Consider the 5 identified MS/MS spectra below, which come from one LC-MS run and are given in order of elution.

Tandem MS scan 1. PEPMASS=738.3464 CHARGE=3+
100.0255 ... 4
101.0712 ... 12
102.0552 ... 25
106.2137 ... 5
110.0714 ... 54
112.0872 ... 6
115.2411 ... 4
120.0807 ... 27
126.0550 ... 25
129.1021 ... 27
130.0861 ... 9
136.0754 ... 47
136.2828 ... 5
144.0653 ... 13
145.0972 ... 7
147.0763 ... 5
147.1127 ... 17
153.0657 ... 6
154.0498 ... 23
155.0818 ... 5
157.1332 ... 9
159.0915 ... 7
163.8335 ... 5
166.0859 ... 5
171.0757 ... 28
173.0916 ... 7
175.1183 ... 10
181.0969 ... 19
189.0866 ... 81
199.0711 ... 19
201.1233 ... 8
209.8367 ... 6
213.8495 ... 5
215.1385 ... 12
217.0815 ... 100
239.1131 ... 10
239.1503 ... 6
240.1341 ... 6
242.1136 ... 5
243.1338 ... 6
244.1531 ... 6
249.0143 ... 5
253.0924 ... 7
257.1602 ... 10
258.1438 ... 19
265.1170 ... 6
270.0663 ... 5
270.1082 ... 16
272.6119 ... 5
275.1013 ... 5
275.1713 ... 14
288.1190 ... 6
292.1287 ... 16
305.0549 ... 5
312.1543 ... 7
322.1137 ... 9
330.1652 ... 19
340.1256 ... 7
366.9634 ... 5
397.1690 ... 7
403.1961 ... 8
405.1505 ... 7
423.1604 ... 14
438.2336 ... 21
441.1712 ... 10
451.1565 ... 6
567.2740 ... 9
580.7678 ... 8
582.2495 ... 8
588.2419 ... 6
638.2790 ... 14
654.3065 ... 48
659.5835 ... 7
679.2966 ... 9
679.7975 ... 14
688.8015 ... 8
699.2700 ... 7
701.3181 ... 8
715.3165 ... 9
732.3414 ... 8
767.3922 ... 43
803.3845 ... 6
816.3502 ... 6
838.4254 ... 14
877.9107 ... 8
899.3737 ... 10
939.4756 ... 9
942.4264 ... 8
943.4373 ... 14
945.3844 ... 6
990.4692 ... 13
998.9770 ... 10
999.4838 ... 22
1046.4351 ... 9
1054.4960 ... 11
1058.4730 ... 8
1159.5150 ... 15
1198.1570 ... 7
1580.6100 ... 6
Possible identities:
1) SEIESDHTFLDTAISEYQK (0.99)
Intensity explained: 68%
Fragment assignments: imm. Q = 101.0712, imm. E = 102.0552, imm. H = 110.0714, imm. F = 120.0807, y1-H2O = 129.1021, y1-NH3 = 130.0861, imm. Y = 136.0754, internal-TA-CO = 145.0972, y1 = 147.1127, internal-TA-H2O = 155.0818, internal-TA = 173.0916, a2 = 189.0866, b2-H2O = 199.0711, internal-IS = 201.1233, internal-EI-CO = 215.1385, b2 = 217.0815, internal-HT = 239.1131, internal-EI = 243.1338, internal-DH = 253.0924, y2-H2O = 257.1602, y2-NH3 = 258.1438, internal-DTA-H2O = 270.1082, y2 = 275.1713, internal-DTA = 288.1190, internal-YQ = 292.1287, b3-H2O = 312.1543, internal-SDH-H2O = 322.1137, b3 = 330.1652, internal-SDH = 340.1256, y3 = 438.2336, internal-SDHT = 441.1712, y4 = 567.2740, y5 = 654.3065, b12-H2O++ = 679.2966, b12-H2O++ M+1 = 679.7975, precursor-H2O+++ = 732.3414, y6 = 767.3922, y7 = 838.4254, y15++ = 877.9107, b8 = 899.3737, y8 = 939.4756, y16++ = 942.4264, y17-NH3++ = 990.4692, y17++ = 998.9770, y17++ M+1 = 999.4838, b9 = 1046.4351, y9 = 1054.4960, b10 = 1159.5150

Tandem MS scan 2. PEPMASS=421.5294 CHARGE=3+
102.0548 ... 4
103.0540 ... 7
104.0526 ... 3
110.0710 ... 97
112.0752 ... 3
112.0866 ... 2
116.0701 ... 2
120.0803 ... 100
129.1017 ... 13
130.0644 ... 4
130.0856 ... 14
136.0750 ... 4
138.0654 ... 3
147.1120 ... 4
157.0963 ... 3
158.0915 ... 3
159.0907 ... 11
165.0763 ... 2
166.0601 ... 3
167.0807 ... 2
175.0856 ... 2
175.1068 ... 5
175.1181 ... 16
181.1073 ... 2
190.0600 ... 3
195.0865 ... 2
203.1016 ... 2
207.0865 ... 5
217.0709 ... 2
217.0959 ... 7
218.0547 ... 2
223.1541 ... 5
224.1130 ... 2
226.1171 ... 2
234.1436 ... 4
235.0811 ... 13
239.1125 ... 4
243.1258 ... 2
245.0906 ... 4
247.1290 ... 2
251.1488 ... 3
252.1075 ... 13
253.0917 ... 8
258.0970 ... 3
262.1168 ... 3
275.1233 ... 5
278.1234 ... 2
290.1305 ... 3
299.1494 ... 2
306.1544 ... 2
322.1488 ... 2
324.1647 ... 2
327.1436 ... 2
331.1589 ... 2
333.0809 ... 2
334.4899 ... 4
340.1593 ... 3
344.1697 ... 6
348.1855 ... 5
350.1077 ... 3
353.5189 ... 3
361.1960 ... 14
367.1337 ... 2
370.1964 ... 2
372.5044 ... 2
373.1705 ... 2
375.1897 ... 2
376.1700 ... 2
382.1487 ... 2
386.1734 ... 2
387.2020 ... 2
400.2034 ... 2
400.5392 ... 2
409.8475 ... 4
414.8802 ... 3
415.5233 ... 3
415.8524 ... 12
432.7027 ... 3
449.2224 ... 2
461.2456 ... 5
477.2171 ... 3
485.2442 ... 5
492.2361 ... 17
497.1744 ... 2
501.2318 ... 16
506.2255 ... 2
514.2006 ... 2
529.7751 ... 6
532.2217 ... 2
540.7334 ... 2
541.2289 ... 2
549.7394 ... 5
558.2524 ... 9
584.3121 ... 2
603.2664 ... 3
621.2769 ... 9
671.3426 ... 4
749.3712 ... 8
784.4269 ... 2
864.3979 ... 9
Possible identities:
1) FNHDKEMWR (0.99)
Intensity explained: 64%
Fragment assignments: imm. E = 102.0548, imm. M = 104.0526, imm. H = 110.0710, imm. R-NH3 = 112.0866, imm. F = 120.0803, y1-NH3 = 158.0915, imm. W = 159.0907, y1 = 175.1181, internal-NH-CO = 224.1130, b2-NH3 = 245.0906, internal-NH = 252.1075, internal-HD = 253.0917, b2 = 262.1168, y7+++ = 334.4899, y2-NH3 = 344.1697, y2 = 361.1960, internal-NHD = 367.1337, y8+++ = 372.5044, internal-DKE = 373.1705, y5++ = 375.1897, b3-NH3 = 382.1487, b6++ = 386.1734, precursor-H2O+++ = 415.5233, precursor-NH3+++ = 415.8524, y6++ = 432.7027, y3 = 492.2361, b4-NH3 = 497.1744, y7++ = 501.2318, b4 = 514.2006, y8-NH3++ = 549.7394, y8++ = 558.2524, y4-H2O = 603.2664, y4 = 621.2769, y5 = 749.3712, y6 = 864.3979
Likely interfering peptide: TTHHISVHNSK [z=3] - y1 = 147.1120, b2 = 203.1016, y2 = 234.1436, b3 = 340.1593, y3 = 348.1855, b4 = 477.2171, y4 = 485.2442, y5 = 584.3121, y6 = 671.3426, y7 = 784.4269

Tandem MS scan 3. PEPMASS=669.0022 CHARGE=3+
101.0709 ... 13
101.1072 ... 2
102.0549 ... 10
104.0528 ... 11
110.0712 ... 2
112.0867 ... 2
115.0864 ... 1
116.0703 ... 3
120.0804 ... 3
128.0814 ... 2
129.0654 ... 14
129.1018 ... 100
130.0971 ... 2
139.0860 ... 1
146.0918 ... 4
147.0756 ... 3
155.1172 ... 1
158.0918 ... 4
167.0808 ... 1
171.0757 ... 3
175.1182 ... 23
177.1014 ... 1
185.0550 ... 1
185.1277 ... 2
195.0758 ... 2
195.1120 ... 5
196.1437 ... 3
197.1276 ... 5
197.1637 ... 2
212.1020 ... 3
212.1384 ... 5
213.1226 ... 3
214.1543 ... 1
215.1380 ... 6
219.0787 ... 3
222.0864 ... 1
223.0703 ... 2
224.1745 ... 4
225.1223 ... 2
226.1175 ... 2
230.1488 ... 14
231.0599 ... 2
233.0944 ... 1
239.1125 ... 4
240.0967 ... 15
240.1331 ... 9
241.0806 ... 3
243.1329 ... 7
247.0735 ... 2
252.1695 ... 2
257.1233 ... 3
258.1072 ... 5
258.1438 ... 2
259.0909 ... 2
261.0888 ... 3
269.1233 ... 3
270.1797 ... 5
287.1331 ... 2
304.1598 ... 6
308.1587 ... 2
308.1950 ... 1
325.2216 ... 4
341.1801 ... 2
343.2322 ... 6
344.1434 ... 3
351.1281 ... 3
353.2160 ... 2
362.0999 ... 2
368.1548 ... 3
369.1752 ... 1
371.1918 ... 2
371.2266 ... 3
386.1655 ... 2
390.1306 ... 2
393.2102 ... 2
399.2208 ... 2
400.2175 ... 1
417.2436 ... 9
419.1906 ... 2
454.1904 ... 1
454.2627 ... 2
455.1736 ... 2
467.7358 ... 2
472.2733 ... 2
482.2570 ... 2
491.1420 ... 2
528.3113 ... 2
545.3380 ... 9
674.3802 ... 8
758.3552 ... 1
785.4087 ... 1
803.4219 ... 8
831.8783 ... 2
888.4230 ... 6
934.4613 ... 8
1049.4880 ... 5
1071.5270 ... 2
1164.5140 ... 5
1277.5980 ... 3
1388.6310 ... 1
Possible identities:
1) TKIEQQLDDMEEKLER (0.99)
Intensity explained: 43%
Fragment assignments: imm. Q = 101.0709, imm. K = 101.1072, imm. E = 102.0549, imm. M = 104.0528, imm. R-NH3 = 112.0867, y1-NH3 = 158.0918, y1 = 175.1182, b2-H2O = 212.1384, b2-NH3 = 213.1226, b2 = 230.1488, y2-NH3 = 287.1331, y2 = 304.1598, b3-H2O = 325.2216, b3 = 343.2322, internal-LDD = 344.1434, internal-KIE-H2O = 353.2160, internal-DDM = 362.0999, internal-EQQ-H2O = 368.1548, internal-IEQ = 371.1918, internal-KIE = 371.2266, internal-EQQ = 386.1655, internal-MEE = 390.1306, y6-H2O++ = 393.2102, y3-NH3 = 400.2175, y3 = 417.2436, b4-H2O = 454.2627, y7++ = 467.7358, b4 = 472.2733, internal-DDME = 491.1420, y4-NH3 = 528.3113, y4 = 545.3380, y5 = 674.3802, y12-H2O++ = 758.3552, y6-H2O = 785.4087, y6 = 803.4219, y13++ = 831.8783, y14++ = 888.4230, y7 = 934.4613, y8 = 1049.4880, b9 = 1071.5270, y9 = 1164.5140, y10 = 1277.5980, y11-NH3 = 1388.6310

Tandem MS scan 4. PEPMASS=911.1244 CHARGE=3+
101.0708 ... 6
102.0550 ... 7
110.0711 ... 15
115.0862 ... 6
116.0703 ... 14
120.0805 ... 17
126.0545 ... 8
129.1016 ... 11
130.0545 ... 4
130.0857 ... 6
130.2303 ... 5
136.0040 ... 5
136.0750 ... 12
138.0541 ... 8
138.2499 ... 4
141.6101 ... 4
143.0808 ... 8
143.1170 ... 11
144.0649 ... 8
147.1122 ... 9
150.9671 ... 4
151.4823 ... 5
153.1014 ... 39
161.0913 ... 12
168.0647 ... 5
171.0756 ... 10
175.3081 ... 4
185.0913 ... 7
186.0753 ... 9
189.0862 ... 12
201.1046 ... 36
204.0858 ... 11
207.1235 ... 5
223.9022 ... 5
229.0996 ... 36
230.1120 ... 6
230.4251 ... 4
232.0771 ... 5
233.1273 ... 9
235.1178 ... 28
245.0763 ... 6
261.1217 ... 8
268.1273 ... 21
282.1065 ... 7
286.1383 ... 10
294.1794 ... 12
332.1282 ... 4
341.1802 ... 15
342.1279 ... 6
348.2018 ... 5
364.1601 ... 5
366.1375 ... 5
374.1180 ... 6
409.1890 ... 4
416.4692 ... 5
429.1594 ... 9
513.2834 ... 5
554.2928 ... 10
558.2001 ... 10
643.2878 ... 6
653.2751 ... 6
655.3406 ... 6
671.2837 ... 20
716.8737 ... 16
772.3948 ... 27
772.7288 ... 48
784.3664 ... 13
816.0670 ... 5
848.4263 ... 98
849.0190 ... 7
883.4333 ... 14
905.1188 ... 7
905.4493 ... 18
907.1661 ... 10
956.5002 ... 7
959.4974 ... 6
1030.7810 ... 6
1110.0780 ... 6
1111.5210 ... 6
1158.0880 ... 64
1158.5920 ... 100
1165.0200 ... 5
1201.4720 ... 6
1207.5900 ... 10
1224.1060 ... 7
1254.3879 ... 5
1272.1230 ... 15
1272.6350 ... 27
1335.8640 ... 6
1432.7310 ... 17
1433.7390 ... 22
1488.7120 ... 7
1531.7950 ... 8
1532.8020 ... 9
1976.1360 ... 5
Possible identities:
1) STPMPSDEELIVPHEITLSTPYFK (0.90)
Intensity explained: 51%
Fragment assignments: imm. E = 102.0550, imm. H = 110.0711, imm. F = 120.0805, y1-H2O = 129.1016, y1-NH3 = 130.0857, imm. Y = 136.0750, y1 = 147.1122, a2 = 161.0913, b2-H2O = 171.0756, b2 = 189.0862, b3-H2O = 268.1273, b3 = 286.1383, y2 = 294.1794, internal-PHE = 364.1601, internal-DEE = 374.1180, internal-PSDE = 429.1594, y4 = 554.2928, internal-PSDEE = 558.2001, y5 = 655.3406, internal-PSDEEL = 671.2837, y12++ = 716.8737, y22+++ = 848.4263, precursor-H2O+++ = 905.1188, precursor-NH3+++ = 905.4493, y8 = 956.5002, y20++ = 1158.0880, y20++ M+1 = 1158.5920, y22++ = 1272.1230, y22++ M+1 = 1272.6350, y12 = 1432.7310, y12 M+1 = 1433.7390, y13 = 1531.7950, y13 M+1 = 1532.8020

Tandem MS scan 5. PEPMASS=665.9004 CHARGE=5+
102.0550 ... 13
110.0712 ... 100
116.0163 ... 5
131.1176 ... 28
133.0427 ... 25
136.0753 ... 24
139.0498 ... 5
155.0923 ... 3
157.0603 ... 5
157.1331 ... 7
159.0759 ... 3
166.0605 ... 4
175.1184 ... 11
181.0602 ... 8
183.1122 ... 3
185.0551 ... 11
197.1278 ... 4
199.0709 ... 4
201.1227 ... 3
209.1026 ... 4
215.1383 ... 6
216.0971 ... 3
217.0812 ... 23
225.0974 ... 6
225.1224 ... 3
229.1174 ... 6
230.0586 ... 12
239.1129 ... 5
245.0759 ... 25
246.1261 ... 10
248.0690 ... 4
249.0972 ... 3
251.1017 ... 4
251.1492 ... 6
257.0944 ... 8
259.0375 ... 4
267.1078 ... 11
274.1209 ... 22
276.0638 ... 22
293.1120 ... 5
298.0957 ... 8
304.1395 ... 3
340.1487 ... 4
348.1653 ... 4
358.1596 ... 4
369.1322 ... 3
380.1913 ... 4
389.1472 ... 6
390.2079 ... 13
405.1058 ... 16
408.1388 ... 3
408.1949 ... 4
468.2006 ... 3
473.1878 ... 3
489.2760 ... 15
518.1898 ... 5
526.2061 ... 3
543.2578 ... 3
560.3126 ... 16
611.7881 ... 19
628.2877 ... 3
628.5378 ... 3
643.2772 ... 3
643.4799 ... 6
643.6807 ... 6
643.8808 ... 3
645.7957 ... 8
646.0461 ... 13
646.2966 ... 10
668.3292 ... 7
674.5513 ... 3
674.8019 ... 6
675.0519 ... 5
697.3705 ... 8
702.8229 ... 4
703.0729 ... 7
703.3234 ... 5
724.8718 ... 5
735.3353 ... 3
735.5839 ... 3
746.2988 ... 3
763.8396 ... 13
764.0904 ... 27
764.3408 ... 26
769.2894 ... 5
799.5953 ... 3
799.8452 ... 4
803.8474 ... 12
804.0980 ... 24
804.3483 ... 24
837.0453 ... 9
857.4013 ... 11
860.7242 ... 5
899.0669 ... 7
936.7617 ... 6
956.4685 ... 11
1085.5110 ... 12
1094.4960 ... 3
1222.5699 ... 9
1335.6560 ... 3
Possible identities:
1) IC[+57.0215]DELDAPSHC[+57.0215]TADYEIIHEVC[+57.0215]HAVSQR (0.99)
Intensity explained: 48%
Fragment assignments: imm. E = 102.0550, imm. H = 110.0712, imm. C(cam) = 133.0427, imm. Y = 136.0753, y1 = 175.1184, a2 = 246.1261, b2 = 274.1209, internal-DEL-H2O = 340.1487, internal-DEL = 358.1596, internal-C[+57.0215]HA = 369.1322, internal-IHE = 380.1913, b3 = 389.1472, y3 = 390.2079, internal-C[+57.0215]DE = 405.1058, internal-DYE = 408.1388, y10+++ = 408.1949, internal-VC[+57.0215]HA = 468.2006, internal-DELD = 473.1878, y4 = 489.2760, b4 = 518.1898, internal-HEVC[+57.0215] = 526.2061, y9++ = 543.2578, y5 = 560.3126, y10++ = 611.7881, y27^5 = 643.2772, y27^5 M+1 = 643.4799, y27^5 M+2 = 643.6807, y27^5 M+3 = 643.8808, y11++ = 668.3292, y6 = 697.3705, y12++ = 724.8718, b6 = 746.2988, y21+++ = 837.0453, y7 = 857.4013, y22+++ = 860.7242, y23+++ = 899.0669, y24+++ = 936.7617, y8 = 956.4685, y9 = 1085.5110, y18++ = 1094.4960, y10 = 1222.5699, y11 = 1335.6560

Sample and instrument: The biological source of the sample is Brugia malayi. Sample conditions: material: whole worms; time: adult male; treatment: PNGase F deglycosylation in 18O water; extract: total tryptic peptides (no enrichment). The sample was digested using trypsin. Measurements were performed with Q Exactive as the instrument.